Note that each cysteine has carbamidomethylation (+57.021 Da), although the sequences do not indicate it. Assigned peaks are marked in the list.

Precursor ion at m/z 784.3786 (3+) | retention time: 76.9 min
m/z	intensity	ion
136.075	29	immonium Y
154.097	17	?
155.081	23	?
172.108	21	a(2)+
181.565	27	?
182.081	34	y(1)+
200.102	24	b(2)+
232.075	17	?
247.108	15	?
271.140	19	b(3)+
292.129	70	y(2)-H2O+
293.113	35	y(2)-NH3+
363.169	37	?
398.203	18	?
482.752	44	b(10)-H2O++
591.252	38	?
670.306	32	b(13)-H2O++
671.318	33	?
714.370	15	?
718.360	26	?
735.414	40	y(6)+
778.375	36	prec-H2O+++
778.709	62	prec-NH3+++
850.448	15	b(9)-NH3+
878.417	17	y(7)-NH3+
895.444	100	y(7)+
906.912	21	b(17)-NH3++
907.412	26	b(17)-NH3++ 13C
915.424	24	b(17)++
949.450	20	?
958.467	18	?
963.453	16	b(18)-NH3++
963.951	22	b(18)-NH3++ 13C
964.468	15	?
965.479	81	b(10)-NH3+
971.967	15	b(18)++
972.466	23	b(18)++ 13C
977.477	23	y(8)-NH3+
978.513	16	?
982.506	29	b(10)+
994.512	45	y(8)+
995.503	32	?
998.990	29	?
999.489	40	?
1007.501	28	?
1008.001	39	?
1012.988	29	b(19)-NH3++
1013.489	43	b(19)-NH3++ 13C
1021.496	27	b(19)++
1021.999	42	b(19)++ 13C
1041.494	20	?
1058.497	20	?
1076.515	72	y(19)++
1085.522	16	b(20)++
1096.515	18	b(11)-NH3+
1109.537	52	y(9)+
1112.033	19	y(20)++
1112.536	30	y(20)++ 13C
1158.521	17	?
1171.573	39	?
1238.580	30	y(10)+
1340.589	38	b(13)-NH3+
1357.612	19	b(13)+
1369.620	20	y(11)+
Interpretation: QAAQARLGADMEDVCGRLVQY
Confidence: 99%
Modifications: only the fixed ones
Chemical formula: C97H159N31O33S2
Theoretical neutral mass: 2350.1158 Da
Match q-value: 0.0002
Species: Homo sapiens
Observed mass: 2350.114 Da
Order not fixed by the main ion series: Q4-D10, G16-R17

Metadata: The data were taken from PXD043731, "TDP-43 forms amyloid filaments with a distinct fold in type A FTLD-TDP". Taxonomy: Homo sapiens. Digest: chymotrypsin. Instrument: Orbitrap Eclipse; fragmentation: HCD.